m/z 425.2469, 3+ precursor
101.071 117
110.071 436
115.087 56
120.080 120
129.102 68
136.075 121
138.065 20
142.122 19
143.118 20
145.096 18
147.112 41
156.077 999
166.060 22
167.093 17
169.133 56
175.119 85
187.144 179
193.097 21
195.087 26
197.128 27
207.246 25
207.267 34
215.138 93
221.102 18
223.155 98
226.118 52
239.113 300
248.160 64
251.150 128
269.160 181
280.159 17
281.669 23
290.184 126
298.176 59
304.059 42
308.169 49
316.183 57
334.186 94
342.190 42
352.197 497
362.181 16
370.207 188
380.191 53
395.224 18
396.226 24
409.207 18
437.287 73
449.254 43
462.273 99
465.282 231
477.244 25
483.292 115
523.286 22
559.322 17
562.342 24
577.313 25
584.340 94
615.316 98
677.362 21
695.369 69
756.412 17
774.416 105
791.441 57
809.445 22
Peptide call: LTHLPQTLTIH - 99%
Calculated mass: 1272.7190 Da; Mass error: -0.1 ppm; Bond coverage: 9 of 10; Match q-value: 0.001; Species: Homo sapiens; Peptide ends: one end was not made by the enzyme; Stretches of unproven order: L1-T2
Fragment ions:
101.071 117 Q immonium
110.071 436 H immonium
115.087 56 ?
120.080 120 ?
129.102 68 ?
136.075 121 ?
138.065 20 y1-H2O
142.122 19 ?
143.118 20 ?
145.096 18 ?
147.112 41 ?
156.077 999 y1
166.060 22 ?
167.093 17 ?
169.133 56 ?
175.119 85 ?
187.144 179 a2
193.097 21 ?
195.087 26 ?
197.128 27 b2-H2O
207.246 25 ?
207.267 34 ?
215.138 93 b2
221.102 18 int. TH-H2O
223.155 98 ?
226.118 52 int. PQ
239.113 300 int. TH
248.160 64 ?
251.150 128 y2-H2O
269.160 181 y2
280.159 17 ?
281.669 23 b5^2
290.184 126 ?
298.176 59 ?
304.059 42 ?
308.169 49 ?
316.183 57 ?
334.186 94 b3-H2O
342.190 42 ?
352.197 497 b3
362.181 16 ?
370.207 188 y3
380.191 53 ?
395.224 18 ?
396.226 24 b7^2
409.207 18 ?
437.287 73 a4
449.254 43 int. THLP
462.273 99 ?
465.282 231 b4
477.244 25 ?
483.292 115 y4
523.286 22 ?
559.322 17 ?
562.342 24 b5
577.313 25 ?
584.340 94 y5
615.316 98 ?
677.362 21 ?
695.369 69 y6-NH3
756.412 17 ?
774.416 105 b7-NH3
791.441 57 b7
809.445 22 y7

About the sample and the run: Origin (species): Homo sapiens. The sample: strain: HEK293T; material: cells (immunoprecipitate gel band); extract: anti-FLAG immunoprecipitation. Protein digestion was performed with trypsin. MS2 spectra: HCD, acquired on Q Exactive HF.